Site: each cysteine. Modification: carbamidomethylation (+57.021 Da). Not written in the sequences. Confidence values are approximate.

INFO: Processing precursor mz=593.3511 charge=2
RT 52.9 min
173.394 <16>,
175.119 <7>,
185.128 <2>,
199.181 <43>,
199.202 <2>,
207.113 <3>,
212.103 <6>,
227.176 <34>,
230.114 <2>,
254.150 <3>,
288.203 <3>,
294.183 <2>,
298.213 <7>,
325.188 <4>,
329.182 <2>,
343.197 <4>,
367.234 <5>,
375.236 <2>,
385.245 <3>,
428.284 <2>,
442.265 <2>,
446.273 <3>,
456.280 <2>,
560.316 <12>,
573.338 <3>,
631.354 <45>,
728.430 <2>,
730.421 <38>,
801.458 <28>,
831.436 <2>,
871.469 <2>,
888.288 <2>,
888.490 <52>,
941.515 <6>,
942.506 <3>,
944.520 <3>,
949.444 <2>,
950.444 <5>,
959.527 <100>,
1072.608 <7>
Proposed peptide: LLASAVANATVR
Estimated confidence: confident
Precursor mass error: -0.1 ppm; Observed mass: 1184.688 Da; Order not fixed by the main ion series: T10-V11
Assigned peaks: 175.12: y1, 185.13: int. LA, 199.18: a2, 212.10: int. ASA-H2O, 227.18: b2, 230.11: int. ASA, 298.21: b3, 329.18: int. ASAV, 343.20: int. LASA, 367.23: b4-H2O, 375.24: y3, 385.25: b4, 428.28: a5, 446.27: y4, 456.28: b5, 560.32: y5, 631.35: y6, 730.42: y7, 801.46: y8, 871.47: y9-NH3, 888.49: y9, 941.52: y10-H2O, 942.51: y10-NH3, 959.53: y10, 1072.61: y11

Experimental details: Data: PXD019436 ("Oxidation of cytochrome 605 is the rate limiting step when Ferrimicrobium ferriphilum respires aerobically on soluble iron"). The sample originates from Ferrimicrobium acidiphilum DSM 19497. The sample: run type: fraction series; strain: DSM 19497; material: cells; fraction: basic reverse phase fraction 01. The sample was digested using trypsin. The instrument in this experiment was Orbitrap Fusion; ions were fragmented by HCD.